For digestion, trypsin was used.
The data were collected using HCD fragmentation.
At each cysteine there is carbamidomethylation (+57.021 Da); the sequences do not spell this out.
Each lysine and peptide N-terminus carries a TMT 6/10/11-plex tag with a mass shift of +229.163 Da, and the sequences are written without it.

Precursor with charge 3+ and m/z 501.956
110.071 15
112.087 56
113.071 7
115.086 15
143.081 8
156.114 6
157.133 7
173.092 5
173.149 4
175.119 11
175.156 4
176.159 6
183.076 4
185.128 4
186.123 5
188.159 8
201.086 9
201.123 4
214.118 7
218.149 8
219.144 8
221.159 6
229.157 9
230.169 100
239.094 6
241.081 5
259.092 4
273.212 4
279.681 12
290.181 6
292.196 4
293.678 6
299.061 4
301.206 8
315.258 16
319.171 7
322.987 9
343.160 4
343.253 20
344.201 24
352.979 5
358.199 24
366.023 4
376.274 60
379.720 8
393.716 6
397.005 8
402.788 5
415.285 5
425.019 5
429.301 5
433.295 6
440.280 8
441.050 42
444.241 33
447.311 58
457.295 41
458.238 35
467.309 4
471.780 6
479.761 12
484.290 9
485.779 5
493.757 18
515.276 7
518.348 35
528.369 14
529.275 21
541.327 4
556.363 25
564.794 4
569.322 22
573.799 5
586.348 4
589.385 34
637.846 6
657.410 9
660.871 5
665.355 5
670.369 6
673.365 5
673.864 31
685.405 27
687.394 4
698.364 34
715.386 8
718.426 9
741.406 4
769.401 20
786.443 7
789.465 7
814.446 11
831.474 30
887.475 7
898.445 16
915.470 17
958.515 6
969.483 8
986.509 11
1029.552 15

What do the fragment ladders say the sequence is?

Precursor neutral mass is 1502.846 Da (m/z 501.956, charge state 3+).

y ions in order from the C-terminus, measured from water plus a proton (19.018):
y1 376.274: +357.256 = K(+229.16)
y2 447.311: +71.037 = A
y3 518.348: +71.037 = A
y4 589.385: +71.037 = A
y5 718.426: +129.041 = E
y6 789.465: +71.039 = A
From the end of the y ladder to the whole peptide (MH+): 714.39 = an unassigned stretch

b ions in order from the N-terminus, measured from a proton (1.007):
b1 301.206: +300.199 = A with the terminal +229.16
b3 586.348: +285.142 = a gap, perhaps E + R, or V + W
b4 715.386: +129.038 = E
b6 915.470: +200.084 = a gap, perhaps A + E
b7 986.509: +71.039 = A
What is left from the last b ion to MH+ less water: 499.33 = an unassigned stretch

Together the steps give A[gap 285.142]EAEAAAK, with each open stretch written as its mass.

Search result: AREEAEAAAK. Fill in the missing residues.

RE accounts for the 285.142 gap (calc. 285.144).
The peptide's calculated mass is 1502.846 Da.

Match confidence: firm, 99%
Marked peaks:
230.17,tag ion
376.27,y1
447.31,y2
112.09,Imm-R-NH3
518.35,y3
458.24,b6 2+
589.39,y4
698.36,b4-NH3
358.20,b4 2+
569.32,b3-NH3
529.28,b8 2+
769.40,b5-NH3
493.76,b7 2+
915.47,b6
898.45,b6-NH3
986.51,b7
718.43,y5
229.16,b2 2+
969.48,b7-NH3
301.21,b1
440.28,b2-NH3
715.39,b4
214.12,internal-AAA
887.48,a6
515.28,y8-H2O 2+
789.47,y6
393.72,b5 2+
293.68,b3 2+
958.52,a7
429.30,y2-H2O
586.35,b3
564.79,b9 2+
343.16,internal-AEAA
273.21,a1
687.39,a4